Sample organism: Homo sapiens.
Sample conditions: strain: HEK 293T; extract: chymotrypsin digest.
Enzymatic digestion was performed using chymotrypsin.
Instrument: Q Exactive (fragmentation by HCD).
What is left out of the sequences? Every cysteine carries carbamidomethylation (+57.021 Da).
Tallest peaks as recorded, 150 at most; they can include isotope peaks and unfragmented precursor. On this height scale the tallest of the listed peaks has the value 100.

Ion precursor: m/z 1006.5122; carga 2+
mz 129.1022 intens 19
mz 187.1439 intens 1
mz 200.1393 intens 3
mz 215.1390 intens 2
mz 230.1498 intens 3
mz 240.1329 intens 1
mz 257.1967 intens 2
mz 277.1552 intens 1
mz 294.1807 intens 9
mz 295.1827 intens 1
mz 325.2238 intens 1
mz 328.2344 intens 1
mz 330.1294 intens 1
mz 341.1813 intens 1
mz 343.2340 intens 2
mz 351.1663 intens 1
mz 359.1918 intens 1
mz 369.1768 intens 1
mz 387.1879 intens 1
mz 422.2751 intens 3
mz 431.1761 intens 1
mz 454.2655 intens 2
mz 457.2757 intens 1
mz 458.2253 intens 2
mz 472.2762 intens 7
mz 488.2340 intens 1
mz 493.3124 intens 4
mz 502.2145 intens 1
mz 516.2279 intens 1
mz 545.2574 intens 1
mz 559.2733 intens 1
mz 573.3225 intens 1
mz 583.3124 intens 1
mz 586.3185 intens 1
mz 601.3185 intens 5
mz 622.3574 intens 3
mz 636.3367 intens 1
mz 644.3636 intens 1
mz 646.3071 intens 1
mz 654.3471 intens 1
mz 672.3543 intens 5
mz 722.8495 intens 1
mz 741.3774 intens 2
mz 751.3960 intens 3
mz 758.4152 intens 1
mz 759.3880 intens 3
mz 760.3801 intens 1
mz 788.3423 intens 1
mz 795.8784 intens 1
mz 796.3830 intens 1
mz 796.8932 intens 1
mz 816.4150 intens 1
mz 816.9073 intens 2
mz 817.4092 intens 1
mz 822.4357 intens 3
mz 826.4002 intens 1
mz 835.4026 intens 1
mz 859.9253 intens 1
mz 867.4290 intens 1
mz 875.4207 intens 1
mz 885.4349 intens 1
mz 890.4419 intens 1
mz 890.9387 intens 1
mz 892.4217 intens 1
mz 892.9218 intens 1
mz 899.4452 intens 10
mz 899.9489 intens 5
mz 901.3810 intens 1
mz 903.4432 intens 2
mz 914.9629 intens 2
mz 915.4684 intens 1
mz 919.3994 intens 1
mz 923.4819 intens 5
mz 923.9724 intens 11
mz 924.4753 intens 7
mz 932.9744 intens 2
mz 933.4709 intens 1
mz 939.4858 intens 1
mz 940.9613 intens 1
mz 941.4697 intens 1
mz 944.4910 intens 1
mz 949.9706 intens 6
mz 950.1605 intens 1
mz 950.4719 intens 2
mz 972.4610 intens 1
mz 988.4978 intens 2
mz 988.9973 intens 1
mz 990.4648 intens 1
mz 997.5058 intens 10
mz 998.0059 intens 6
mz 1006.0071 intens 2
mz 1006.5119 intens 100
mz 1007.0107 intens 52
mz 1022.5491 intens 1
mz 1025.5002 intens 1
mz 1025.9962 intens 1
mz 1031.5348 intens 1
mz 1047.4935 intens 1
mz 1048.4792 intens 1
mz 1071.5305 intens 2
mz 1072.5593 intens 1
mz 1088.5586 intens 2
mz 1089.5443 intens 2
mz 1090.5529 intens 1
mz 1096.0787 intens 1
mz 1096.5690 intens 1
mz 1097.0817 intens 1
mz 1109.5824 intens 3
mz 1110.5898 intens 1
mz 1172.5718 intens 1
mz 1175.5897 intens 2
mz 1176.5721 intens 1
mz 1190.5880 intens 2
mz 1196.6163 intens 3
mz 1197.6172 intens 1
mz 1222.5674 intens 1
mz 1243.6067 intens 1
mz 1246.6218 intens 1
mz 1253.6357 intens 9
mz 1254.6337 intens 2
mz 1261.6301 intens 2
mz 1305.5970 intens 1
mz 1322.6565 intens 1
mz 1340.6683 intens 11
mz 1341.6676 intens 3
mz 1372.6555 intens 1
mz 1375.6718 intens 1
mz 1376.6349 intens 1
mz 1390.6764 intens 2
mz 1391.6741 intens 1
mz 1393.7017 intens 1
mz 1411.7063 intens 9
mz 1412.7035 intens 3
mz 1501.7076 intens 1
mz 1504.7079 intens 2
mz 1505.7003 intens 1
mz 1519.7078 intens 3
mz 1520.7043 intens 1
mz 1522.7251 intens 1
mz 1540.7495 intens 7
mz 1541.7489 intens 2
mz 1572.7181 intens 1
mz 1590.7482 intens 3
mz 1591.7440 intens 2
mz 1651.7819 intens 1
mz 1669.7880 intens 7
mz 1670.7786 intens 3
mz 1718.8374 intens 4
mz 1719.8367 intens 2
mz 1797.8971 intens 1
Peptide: ITKEEASGSSVTAEEAKKF [very high, 99%]
Theoretical neutral mass: 2011.0110 Da
Mass error: -0.6 ppm
Share of listed intensity explained: 86%
Backbone bonds with an ion: 18 of 18
Protein match: X-ray repair cross-complementing protein 5 (XRCC5, P13010)
Protein's organism: Homo sapiens
Residues whose order the peaks leave open: none
Assigned peaks: a_2 (187.1439); int AK (200.1393); b_2 (215.1390); int TK (230.1498); int KK (257.1967); y_2-NH3 (277.1552); y_2 (294.1807); y_2 iso1 (295.1827); b_3-H2O (325.2238); int AKK (328.2344); int EEA (330.1294); int TKE-H2O (341.1813); b_3 (343.2340); int TKE (359.1918); int KEE-H2O (369.1768); int KEE (387.1879); y_3 (422.2751); int TAEE (431.1761); b_4-H2O (454.2655); int EAKK (457.2757); int KEEA (458.2253); b_4 (472.2762); int TKEE (488.2340); y_4 (493.3124); a_5 (573.3225); b_5-H2O (583.3124); b_5 (601.3185); y_5 (622.3574); a_6 (644.3636); b_6-H2O (654.3471); b_6 (672.3543); b_7-H2O (741.3774); y_6 (751.3960); b_7 (759.3880); b_16²⁺ (795.8784); b_16²⁺ iso1 (796.3830); b_8 (816.4150); y_7 (822.4357); y_16-H2O²⁺ (826.4002); y_16²⁺ (835.4026); b_17²⁺ (859.9253); b_9-H2O (885.4349); y_17-H2O²⁺ (890.4419); y_17-H2O²⁺ iso1 (890.9387); y_17²⁺ (899.4452); y_17²⁺ iso1 (899.9489); b_9 (903.4432); b_18-H2O²⁺ (914.9629); b_18-H2O²⁺ iso1 (915.4684); y_8 (923.4819); b_18²⁺ (923.9724); b_18²⁺ iso1 (924.4753); y_18-H2O²⁺ (940.9613); y_18-H2O²⁺ iso1 (941.4697); y_18²⁺ (949.9706); y_18²⁺ iso1 (950.4719); b_10-H2O (972.4610); b_10 (990.4648); precursor-H2O²⁺ (997.5058); precursor-H2O²⁺ iso1 (998.0059); precursor²⁺ (1006.5119); precursor²⁺ iso1 (1007.0107); y_9 (1022.5491); b_11-H2O (1071.5305); b_11 (1089.5443); b_11 iso1 (1090.5529); y_10 (1109.5824); y_10 iso1 (1110.5898); b_12-H2O (1172.5718); b_12 (1190.5880); y_11 (1196.6163); y_11 iso1 (1197.6172); b_13-H2O (1243.6067); y_12 (1253.6357); y_12 iso1 (1254.6337); b_13 (1261.6301); y_13-H2O (1322.6565); y_13 (1340.6683); y_13 iso1 (1341.6676); b_14-H2O (1372.6555); b_14 (1390.6764); b_14 iso1 (1391.6741); y_14-H2O (1393.7017); y_14 (1411.7063); y_14 iso1 (1412.7035); b_15-H2O (1501.7076); b_15 (1519.7078); b_15 iso1 (1520.7043); y_15-H2O (1522.7251); y_15 (1540.7495); y_15 iso1 (1541.7489); b_16 (1590.7482); b_16 iso1 (1591.7440); y_16-H2O (1651.7819); y_16 (1669.7880); y_16 iso1 (1670.7786); b_17 (1718.8374); b_17 iso1 (1719.8367); y_17 (1797.8971)